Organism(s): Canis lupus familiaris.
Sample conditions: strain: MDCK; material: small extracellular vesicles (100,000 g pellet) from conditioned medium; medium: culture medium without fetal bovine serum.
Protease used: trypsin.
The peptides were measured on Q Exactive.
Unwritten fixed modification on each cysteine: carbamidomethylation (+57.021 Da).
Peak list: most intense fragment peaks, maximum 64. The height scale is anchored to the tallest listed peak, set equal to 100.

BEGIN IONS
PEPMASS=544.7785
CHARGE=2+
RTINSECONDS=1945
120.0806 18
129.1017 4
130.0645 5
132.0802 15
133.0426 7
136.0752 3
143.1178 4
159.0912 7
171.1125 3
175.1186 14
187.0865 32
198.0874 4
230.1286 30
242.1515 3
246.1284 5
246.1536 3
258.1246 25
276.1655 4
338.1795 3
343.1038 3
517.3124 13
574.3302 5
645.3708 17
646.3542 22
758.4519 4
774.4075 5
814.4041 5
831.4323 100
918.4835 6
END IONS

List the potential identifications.
AWGQEQLTR
Match confidence: 99%

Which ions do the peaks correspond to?
175.1186 (y(1)) | 276.1655 (y(2)) | 517.3124 (y(4)) | 646.3542 (y(5)) | 774.4075 (y(6)) | 831.4323 (y(7)) | 258.1246 (b(2)) | 814.4041 (y(7)-NH3) | 230.1286 (a(2)) | 242.1515 (internal QL) | 159.0912 (Imm-W)

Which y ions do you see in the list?
y1, y2, y4, y5, y6 and y7.